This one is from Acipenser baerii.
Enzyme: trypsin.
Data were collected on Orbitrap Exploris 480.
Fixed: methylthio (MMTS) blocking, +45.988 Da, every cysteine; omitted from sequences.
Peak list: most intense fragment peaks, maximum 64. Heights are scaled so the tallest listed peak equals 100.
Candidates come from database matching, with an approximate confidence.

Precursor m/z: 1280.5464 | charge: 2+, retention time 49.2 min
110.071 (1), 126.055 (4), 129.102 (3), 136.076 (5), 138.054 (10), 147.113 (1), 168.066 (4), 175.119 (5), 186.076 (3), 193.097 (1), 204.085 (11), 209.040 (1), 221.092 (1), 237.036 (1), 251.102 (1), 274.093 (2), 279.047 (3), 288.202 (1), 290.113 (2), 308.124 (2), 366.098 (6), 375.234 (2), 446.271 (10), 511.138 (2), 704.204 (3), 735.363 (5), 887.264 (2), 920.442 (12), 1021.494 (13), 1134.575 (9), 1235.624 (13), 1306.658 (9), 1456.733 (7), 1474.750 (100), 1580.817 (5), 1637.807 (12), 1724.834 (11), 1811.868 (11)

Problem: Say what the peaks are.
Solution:
- y15, 1474.750
- y12, 1235.624
- y10, 1021.494
- y16, 1637.807
- y9, 920.442
- y18, 1811.868
- y17, 1724.834
- y4, 446.271
- y13, 1306.658
- y11, 1134.575
- y15-H2O, 1456.733
- imm(Y), 136.076
- y7, 735.363
- y1, 175.119
- internal CE, 279.047
- y3, 375.234
- b3, 308.124
- b3-H2O, 290.113
- internal SC, 237.036
- a2, 193.097
- y2, 288.202
- b2, 221.092
- internal YS, 251.102
- internal SC-CO, 209.040

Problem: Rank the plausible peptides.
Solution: {"GYSCEYSSYPAATLTGQSSDASIR": 0.99}

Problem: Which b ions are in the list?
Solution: b2 and b3.

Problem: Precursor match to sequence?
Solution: Computed m/z 1280.5520, giving -4.3 ppm error.

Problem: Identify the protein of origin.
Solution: Galectin-3-binding protein (EOD39_0799, A0A662Z0F7, Acipenser ruthenus), residues 488 to 511 (shared; other genes: 2).

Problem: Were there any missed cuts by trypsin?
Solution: Count: 0.